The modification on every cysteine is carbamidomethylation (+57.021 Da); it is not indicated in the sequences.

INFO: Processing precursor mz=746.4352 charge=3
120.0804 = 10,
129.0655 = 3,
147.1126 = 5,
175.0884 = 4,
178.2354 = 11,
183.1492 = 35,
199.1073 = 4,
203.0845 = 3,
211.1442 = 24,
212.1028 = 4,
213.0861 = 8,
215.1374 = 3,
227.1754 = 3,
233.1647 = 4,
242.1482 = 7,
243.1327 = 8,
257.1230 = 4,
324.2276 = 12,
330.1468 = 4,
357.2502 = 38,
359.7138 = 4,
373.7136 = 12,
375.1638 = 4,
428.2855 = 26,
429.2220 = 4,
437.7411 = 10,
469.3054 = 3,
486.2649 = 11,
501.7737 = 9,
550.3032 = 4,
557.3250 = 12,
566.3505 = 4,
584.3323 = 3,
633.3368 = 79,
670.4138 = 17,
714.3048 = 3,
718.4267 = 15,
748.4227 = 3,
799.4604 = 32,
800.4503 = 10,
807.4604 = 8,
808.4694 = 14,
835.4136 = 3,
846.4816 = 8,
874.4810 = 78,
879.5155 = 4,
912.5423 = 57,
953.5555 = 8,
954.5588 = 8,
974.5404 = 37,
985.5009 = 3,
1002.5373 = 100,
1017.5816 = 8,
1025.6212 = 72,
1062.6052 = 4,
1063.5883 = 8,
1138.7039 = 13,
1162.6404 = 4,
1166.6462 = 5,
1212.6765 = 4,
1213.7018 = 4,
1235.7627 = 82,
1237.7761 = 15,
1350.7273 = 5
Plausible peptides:
1. SREIFLQQPILLELEAPLK: 99%
PTMs: none
Chemical formula: C104H173N25O29
Mass error: +0.3 ppm
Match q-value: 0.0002
Neutral mass: 2236.284 Da
Labelled peaks: y1 at 147.1126 | y3 at 357.2502 | y4 at 428.2855 | y5 at 557.3250 | y6 at 670.4138 | y7 at 799.4604 | y8 at 912.5423 | y9 at 1025.6212 | y10 at 1138.7039 | y11 at 1235.7627 | b4 at 486.2649 | b5 at 633.3368 | b6(2+) at 373.7136 | b7 at 874.4810 | b7(2+) at 437.7411 | b8 at 1002.5373 | b8(2+) at 501.7737 | b9(2+) at 550.3032 | b10 at 1212.6765 | b7-17(2+) at 429.2220 | b8-17 at 985.5009 | a7 at 846.4816 | a8 at 974.5404 | int(PI-28) at 183.1492 | int(PI) at 211.1442 | int(EI-28) at 215.1374 | int(IL) at 227.1754 | int(LQ) at 242.1482 | int(EI) at 243.1327 | int(QQ) at 257.1230 | int(PIL) at 324.2276 | int(ILLE) at 469.3054 | imm(F) at 120.0804

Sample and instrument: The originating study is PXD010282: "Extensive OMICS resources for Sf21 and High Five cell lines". Organisms in this study: Spodoptera frugiperda and Trichoplusia ni. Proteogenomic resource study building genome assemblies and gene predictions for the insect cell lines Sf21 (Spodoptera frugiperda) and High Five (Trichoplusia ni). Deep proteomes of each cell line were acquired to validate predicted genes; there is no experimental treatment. Experimental condition: strain: High Five; material: cells; extract: tryptic peptides, high pH reversed-phase prefractionated; method: MaxQuant Andromeda peak list, HCD FTMS. Digestion of the proteins employed trypsin. Note that fragments of known charge are reported as if singly charged.